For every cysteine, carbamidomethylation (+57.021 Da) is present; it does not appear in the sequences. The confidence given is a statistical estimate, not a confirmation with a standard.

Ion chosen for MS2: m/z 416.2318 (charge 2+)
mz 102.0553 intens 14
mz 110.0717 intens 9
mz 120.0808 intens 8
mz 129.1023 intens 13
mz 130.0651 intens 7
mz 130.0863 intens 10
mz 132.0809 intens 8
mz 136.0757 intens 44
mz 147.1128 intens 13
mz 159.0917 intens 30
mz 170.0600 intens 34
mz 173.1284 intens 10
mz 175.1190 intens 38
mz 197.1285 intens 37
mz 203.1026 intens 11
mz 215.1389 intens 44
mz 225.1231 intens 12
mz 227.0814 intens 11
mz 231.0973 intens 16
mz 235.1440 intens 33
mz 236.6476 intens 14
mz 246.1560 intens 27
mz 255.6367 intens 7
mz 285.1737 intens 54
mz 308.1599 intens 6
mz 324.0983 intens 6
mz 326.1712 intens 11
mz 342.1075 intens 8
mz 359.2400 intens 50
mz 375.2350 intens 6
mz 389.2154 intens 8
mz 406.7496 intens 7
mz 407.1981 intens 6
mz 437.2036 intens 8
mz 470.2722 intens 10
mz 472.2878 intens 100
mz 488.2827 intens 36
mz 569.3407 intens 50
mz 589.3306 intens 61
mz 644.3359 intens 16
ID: ELTELAR
Confidence: 0.99
Modified residues: none
Explained intensity: 34%
Bonds covered: 5 of 6
Order taken from the database: E1-L2
Peaks accounted for:
  175.1190 y1
  246.1560 y2
  359.2400 y3
  488.2827 y4
  589.3306 y5
  470.2722 y4-H2O
  225.1231 b2-H2O
  326.1712 b3-H2O
  102.0553 a1
  215.1389 a2

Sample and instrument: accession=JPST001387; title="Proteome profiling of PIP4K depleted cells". The origin of the sample is Homo sapiens. Recorded for this sample: strain: U2OS; material: cells. Digestion: trypsin. Spectra from Q Exactive.